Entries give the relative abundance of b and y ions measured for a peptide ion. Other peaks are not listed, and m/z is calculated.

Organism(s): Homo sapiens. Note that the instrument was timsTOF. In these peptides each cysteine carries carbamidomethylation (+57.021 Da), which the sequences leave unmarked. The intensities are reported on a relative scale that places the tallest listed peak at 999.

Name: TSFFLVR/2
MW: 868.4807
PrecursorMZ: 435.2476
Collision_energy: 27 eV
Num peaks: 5
274.187 422 y2
387.271 328 y3
534.340 999 y4
681.408 334 y5
768.440 276 y6

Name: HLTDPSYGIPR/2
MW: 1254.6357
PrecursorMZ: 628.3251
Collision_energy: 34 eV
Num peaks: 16
251.150 362 b2
272.172 24 y2
352.198 212 b3
442.277 249 y4
467.225 275 b4
564.278 73 b5
605.341 173 y5
692.373 205 y6
789.425 999 y7
814.373 220 b7
871.394 165 b8
904.452 212 y8
984.479 100 b9
1005.500 422 y9
1081.531 102 b10
1118.584 239 y10

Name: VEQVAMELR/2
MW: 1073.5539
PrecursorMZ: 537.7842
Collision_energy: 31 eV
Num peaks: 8
288.203 776 y2
357.177 752 b3
417.246 317 y3
548.286 353 y4
619.323 776 y5
718.392 705 y6
846.450 999 y7
975.493 294 y8

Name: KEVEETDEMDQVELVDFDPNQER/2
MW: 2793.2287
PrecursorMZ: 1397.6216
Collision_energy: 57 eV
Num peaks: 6
643.316 999 y5
758.343 270 y6
905.411 752 y7
1119.506 540 y9
1206.483 411 b10
1334.542 129 b11

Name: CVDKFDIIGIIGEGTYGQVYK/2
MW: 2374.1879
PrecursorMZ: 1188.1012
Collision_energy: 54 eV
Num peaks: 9
310.176 999 y2
375.133 724 b3
503.228 287 b4
757.388 362 y6
878.408 300 b7
915.457 749 y8
991.492 924 b8
1048.513 524 b9
1101.521 112 y10

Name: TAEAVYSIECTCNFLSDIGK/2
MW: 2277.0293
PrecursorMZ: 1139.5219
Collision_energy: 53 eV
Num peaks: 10
302.135 726 b3
373.172 589 b4
432.245 376 y4
472.240 623 b5
519.277 427 y5
635.304 990 b6
779.430 290 y7
835.420 999 b8
1154.551 819 y10
1314.582 316 y11

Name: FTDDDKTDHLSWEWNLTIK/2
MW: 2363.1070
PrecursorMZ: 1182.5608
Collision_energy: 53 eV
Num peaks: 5
479.177 999 b4
774.451 983 y6
823.347 790 b7
938.374 870 b8
1176.605 902 y9

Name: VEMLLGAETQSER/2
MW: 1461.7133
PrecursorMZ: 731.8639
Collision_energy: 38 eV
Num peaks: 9
360.159 697 b3
473.243 791 b4
519.252 448 y4
620.300 520 y5
820.380 510 y7
843.428 999 b8
877.401 937 y8
990.485 614 y9
1103.569 926 y10